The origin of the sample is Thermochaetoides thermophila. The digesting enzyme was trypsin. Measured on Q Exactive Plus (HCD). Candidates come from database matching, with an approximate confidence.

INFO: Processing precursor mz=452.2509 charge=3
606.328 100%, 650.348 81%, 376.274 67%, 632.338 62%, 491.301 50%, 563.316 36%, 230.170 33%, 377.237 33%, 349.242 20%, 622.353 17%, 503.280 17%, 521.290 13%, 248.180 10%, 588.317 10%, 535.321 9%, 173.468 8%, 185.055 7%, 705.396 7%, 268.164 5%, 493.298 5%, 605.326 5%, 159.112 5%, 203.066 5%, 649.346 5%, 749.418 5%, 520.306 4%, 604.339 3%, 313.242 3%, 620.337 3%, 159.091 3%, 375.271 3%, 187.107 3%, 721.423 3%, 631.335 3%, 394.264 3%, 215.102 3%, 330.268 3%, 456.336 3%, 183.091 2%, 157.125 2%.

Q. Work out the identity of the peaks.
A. y1 +K[TMT6plex] at 376.274 | y2 +D at 491.301 | y3 +D at 606.328 | y4 +V at 705.396 | b1 +[TMT6plex]-F at 377.237 | b2 +W at 563.316 | b3 +S at 650.348 | b4 +V at 749.418 | y3-H2O at 588.317 | b3-H2O at 632.338 | a1 at 349.242 | a2 at 535.321 | a3 at 622.353 | a4 at 721.423 | int SV-CO at 159.112 | int SV at 187.107 | int VD at 215.102 | imm W at 159.091 | intact tag at 230.170

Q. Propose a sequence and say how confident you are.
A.
- [TMT6plex]-FWSVDDK[TMT6plex]: 0.99

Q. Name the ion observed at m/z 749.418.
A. m/z 749.418 is due to b4, that is, the first 4 residues (FWSV), charge 1+.

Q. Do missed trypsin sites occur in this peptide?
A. It has none.